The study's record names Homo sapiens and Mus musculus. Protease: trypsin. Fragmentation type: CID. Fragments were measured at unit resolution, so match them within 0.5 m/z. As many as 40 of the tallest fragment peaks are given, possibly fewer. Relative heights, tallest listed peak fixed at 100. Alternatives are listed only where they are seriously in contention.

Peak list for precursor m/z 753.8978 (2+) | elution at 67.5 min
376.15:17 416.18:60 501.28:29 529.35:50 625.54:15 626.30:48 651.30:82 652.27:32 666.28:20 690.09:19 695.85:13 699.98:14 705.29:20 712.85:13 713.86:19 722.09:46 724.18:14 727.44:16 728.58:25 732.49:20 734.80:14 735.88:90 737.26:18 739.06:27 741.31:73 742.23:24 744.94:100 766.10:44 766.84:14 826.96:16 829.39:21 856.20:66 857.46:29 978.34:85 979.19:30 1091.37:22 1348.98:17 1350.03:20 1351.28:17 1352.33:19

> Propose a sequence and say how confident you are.
(tmt)-GEIPDDMGSK(tmt), 99%

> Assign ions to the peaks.
376.15 -> y1, 651.30 -> y4, 766.10 -> y5, 978.34 -> y7, 1091.37 -> y8, 416.18 -> b2, 529.35 -> b3, 626.30 -> b4, 741.31 -> b5, 856.20 -> b6, 501.28 -> a3, 744.94 -> prec-H2O++, 652.27 -> y4 M+1, 742.23 -> b5 M+1, 979.19 -> y7 M+1

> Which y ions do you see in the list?
y1, y4, y5, y7 and y8.

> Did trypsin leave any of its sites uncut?
None present.

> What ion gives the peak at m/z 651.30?
Ion y4 is the peak at m/z 651.30: the last 4 residues (MGSK), charge 1+.

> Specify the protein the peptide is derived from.
Disks large homolog 1 (DLG1, Q12959, Homo sapiens), residues 668 to 677 (shared; other genes: 1).